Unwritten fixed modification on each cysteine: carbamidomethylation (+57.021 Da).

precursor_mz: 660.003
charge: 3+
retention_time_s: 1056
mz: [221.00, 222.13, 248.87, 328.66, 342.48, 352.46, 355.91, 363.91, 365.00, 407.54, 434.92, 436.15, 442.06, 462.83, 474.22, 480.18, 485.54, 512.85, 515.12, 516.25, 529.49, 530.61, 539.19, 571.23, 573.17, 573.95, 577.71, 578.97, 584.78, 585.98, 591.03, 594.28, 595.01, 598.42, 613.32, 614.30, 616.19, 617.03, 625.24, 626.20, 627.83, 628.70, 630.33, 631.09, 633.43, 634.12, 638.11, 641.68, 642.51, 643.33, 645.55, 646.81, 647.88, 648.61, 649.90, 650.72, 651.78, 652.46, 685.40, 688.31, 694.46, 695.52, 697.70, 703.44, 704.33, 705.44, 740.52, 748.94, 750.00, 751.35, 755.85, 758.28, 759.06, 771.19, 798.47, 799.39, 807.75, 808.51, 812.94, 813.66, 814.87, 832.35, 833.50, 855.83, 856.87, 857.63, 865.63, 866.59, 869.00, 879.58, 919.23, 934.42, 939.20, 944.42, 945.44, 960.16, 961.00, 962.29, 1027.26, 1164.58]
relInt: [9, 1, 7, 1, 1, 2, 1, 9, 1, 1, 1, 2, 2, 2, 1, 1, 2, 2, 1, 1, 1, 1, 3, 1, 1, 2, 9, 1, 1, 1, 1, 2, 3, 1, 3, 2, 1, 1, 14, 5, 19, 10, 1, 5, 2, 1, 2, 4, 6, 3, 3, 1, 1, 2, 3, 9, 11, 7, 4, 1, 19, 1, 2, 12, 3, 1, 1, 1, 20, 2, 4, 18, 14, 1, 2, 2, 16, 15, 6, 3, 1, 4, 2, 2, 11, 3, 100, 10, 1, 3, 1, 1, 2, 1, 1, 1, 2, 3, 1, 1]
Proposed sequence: TFDPENQRSIDKVDSVK
Probability correct: 0.99
Other possibilities: -
Modified residues: none
Monoisotopic mass: 1976.9803 Da
Share of listed intensity explained: 36%
Backbone bonds with an ion: 7 of 16
Neutral mass: 1976.987 Da
Residues the ladder does not order: P4-N6, R8-I10, K12-K17
Fragment matches:
- 221.00: a2
- 363.91: b3
- 365.00: b3 isotope
- 573.95: y10++
- 577.71: y15+++
- 595.01: b10++
- 638.11: y11++
- 652.46: b11++
- 807.75: y14++
- 832.35: b7
- 833.50: b7 isotope
- 856.87: y15-H2O++ or y15-NH3++
- 865.63: y15++
- 939.20: y16++

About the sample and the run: The peptides result from digestion with trypsin. Setup: LTQ Orbitrap, CID. Fragments were measured at unit resolution, so match them within 0.5 m/z.